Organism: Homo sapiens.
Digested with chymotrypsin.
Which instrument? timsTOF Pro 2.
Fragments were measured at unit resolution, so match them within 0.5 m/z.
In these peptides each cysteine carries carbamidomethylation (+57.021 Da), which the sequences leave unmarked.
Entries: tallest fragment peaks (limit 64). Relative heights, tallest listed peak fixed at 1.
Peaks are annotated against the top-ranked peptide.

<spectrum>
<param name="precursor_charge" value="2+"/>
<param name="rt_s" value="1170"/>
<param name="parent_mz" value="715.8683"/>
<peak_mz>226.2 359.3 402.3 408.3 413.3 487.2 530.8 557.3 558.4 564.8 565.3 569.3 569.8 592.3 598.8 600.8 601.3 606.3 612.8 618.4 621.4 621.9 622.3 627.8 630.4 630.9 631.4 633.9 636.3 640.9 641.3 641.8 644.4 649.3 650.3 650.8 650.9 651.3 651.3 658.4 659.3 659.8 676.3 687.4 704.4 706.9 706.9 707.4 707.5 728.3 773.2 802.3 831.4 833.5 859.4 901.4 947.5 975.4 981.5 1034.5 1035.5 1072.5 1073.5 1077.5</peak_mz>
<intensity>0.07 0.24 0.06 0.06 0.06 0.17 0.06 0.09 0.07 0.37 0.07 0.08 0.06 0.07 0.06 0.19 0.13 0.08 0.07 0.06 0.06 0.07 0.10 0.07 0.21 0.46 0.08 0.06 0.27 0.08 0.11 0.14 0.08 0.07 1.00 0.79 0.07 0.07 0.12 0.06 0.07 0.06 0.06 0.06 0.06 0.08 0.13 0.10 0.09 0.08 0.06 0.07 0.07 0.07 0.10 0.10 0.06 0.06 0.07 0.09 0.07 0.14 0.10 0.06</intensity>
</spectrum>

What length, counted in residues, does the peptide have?
The peptide has 13 residues.

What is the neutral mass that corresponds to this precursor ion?
1429.722 Da, i.e. (m/z − 1.00728) × 2.

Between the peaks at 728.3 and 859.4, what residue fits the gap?
The residue mass of methionine (M) is 131.0, which matches the gap of 131.1.

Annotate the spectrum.
359.3 y3, 487.2 b9^2+, 600.8 b11^2+, 630.4 y11^2+, 650.3 b12^2+, 687.4 y12^2+, 706.9 p-H2O^2+, 728.3 b7, 831.4 a8, 859.4 b8, 947.5 y8, 1034.5 y9, 1035.5 y9 13C, 1072.5 b10, 1073.5 b10 13C

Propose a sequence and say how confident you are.
GNPKSDEMNVKVL
Reliability: 0.99